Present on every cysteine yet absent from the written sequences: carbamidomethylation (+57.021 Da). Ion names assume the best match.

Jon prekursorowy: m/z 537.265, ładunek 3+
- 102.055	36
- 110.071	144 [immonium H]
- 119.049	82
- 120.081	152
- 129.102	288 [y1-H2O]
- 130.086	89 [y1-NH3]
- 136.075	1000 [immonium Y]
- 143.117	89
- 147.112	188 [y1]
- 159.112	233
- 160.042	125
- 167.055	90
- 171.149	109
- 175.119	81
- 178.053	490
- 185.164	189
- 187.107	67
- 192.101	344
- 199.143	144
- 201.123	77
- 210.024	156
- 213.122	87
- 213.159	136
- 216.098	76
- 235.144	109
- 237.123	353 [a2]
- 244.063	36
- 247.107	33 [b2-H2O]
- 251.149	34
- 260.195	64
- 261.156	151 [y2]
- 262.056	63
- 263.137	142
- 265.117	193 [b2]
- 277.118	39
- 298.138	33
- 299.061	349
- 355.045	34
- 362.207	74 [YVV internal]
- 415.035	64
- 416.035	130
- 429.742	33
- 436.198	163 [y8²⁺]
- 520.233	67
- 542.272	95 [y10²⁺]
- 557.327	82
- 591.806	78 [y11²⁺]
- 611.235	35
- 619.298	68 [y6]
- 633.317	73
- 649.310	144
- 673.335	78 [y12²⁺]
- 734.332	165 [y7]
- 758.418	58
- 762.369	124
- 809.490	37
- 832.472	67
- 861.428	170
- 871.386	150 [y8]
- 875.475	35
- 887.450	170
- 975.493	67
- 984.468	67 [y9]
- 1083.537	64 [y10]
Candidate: YTYVVIHN[+0.9840]GVSDNK 0.98
Chemical formula: C72H108N18O24 | Calculated monoisotopic mass: 1608.7784 Da | From protein: Cyclic AMP receptor 1 (carA-1, P13773) | Protein's organism: Dictyostelium discoideum | Stretches of unproven order: Y1-T2, G9-D12

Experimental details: The study's record names Dictyostelium discoideum and Salmonella enterica subsp. enterica serovar Typhimurium str. 14028S. Recorded for this sample: fraction: gel slice 1. Protein cleavage by trypsin. Mass spectrometer: Q Exactive. Fragmentation method: HCD.